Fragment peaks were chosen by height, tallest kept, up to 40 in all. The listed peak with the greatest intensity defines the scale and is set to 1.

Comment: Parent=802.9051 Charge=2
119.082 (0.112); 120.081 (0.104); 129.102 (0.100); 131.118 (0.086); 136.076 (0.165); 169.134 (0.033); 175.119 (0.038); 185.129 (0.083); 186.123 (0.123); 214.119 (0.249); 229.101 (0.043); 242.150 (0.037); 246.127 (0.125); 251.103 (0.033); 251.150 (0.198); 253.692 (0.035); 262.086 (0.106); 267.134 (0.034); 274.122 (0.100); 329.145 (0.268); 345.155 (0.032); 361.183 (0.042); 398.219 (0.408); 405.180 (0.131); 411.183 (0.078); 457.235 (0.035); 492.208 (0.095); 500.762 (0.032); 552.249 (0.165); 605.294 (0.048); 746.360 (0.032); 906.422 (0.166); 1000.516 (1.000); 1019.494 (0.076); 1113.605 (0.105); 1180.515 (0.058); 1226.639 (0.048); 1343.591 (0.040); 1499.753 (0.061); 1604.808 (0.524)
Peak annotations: 1000.52 = y10 | 1604.81 = precursor | 329.15 = b3 | 214.12 = b2 | 136.08 = immonium Y | 186.12 = a2 | 1113.61 = y11 | 492.21 = b4 | 605.29 = b5 | 175.12 = y1 | 500.76 = y10^2
Assignment: NVDYLPGGATQNSIR (0.85); other (0.15)
Modified residues: none | Precursor error: +0.1 ppm | Intensity explained: 50% | Cleavages seen: 5 of 14 | Measured neutral mass: 1603.796 Da | Order not fixed by the main ion series: N1-V2, P6-I14

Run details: The specimen is from Nematostella vectensis. The peptides result from digestion with trypsin. These spectra were measured on Q Exactive. Charge deconvolution was applied to those fragments whose charge was readable.